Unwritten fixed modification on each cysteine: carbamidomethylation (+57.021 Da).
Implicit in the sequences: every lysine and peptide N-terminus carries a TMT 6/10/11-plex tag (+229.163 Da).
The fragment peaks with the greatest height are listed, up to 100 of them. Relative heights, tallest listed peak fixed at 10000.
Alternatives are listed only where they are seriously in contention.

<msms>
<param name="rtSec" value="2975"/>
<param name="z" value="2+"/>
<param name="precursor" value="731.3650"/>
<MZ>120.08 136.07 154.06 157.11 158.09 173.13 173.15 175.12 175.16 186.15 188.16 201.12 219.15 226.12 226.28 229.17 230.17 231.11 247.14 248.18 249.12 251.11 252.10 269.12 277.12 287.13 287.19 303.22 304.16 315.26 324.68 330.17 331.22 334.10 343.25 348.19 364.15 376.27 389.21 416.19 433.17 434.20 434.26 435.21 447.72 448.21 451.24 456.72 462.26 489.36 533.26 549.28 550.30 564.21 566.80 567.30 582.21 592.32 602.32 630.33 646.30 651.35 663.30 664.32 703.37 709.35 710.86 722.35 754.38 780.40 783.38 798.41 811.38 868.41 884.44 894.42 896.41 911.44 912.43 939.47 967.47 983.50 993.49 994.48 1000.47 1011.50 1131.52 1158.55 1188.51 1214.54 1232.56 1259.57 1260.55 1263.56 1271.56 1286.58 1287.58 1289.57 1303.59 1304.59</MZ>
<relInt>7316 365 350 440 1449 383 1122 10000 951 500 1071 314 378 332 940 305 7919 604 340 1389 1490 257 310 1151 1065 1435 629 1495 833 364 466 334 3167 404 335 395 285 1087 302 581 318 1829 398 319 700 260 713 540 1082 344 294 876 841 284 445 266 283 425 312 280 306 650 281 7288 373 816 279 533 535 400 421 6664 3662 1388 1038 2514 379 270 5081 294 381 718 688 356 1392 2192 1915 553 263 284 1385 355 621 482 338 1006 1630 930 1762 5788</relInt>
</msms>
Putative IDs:
1. TMSDFTVFER 99%
Mods: only the fixed ones | Elemental formula: C62[13C]4H101N14[15N]O20S | Matched intensity: 68% | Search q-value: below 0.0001 | Protein match: GATOR2 complex protein MIOS (MIOS, Q9NXC5) | Order taken from the database: none
Labelled peaks: 175.12 is y1, 230.17 is cleaved tag, 120.08 is imm. F, 664.32 is b4, 798.41 is y6, 912.43 is b6, 811.38 is b5, 331.22 is b1, 894.42 is b6-H2O, 1011.50 is b7, 1131.52 is y9, 434.20 is y3-NH3, 303.22 is a1, 249.12 is int FT, 158.09 is y1-NH3, 287.13 is y2-NH3, 1000.47 is y8, 462.26 is b2, 277.12 is int FE, 884.44 is a6, 549.28 is b3, 550.30 is y4, 304.16 is y2, 983.50 is a7, 451.24 is y3, 993.49 is b7-H2O, 651.35 is y5, 231.11 is int FT-H2O, 1158.55 is b8, 722.35 is p-H2O++, 157.11 is y1-H2O, 334.10 is int MSD, 780.40 is y6-H2O, 434.26 is a2, 348.19 is int FTV, 173.13 is int TV-CO, 896.41 is y7-NH3, 219.15 is int VF-CO, 247.14 is int VF, 201.12 is int TV, 646.30 is b4-H2O, 364.15 is int DFT

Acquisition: The sample analysed here came from Homo sapiens. The sample: strain: SaOS-2; material: osteosarcoma cells; tmt mix: MST4 overexpression and empty vector control, three replicates each. The digestion used trypsin. The spectra come from Orbitrap Fusion, and fragmentation was by HCD.